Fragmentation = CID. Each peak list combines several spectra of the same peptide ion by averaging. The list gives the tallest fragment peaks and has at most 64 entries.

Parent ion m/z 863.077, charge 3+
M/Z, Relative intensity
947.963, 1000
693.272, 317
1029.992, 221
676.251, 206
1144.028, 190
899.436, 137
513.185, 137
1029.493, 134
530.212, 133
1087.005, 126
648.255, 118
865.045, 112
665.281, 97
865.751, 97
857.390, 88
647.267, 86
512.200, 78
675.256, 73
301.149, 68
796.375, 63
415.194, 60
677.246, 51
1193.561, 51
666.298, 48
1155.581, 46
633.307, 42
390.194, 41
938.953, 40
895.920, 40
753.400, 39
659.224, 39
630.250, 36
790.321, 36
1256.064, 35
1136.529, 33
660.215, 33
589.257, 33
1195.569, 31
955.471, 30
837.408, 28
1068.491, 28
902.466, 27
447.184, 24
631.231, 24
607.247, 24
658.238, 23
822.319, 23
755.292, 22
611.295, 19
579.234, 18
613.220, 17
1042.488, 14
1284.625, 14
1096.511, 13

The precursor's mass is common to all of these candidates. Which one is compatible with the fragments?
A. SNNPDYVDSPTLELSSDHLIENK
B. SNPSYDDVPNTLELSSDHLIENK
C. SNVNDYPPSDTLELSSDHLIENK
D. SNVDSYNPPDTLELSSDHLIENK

Candidate C: SNVNDYPPSDTLELSSDHLIENK.

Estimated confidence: 99%
Peaks accounted for: 301.149 b3; 390.194 y3; 415.194 b4; 512.200 b5-H2O; 513.185 b5-NH3; 530.212 b5; 611.295 PPSDTL internal; 665.281 a6; 675.256 b6-H2O; 676.251 b6-NH3; 677.246 b6-NH3+i; 693.272 b6; 790.321 b7; 857.390 prec-NH3(3+); 899.436 y16(2+); 938.953 y17-H2O(2+); 947.963 y17(2+); 955.471 y8; 1029.493 y18(2+); 1029.992 y18(2+)+i; 1042.488 y9; 1087.005 y19(2+); 1144.028 y20(2+); 1155.581 y10; 1193.561 y21(2+); 1284.625 y11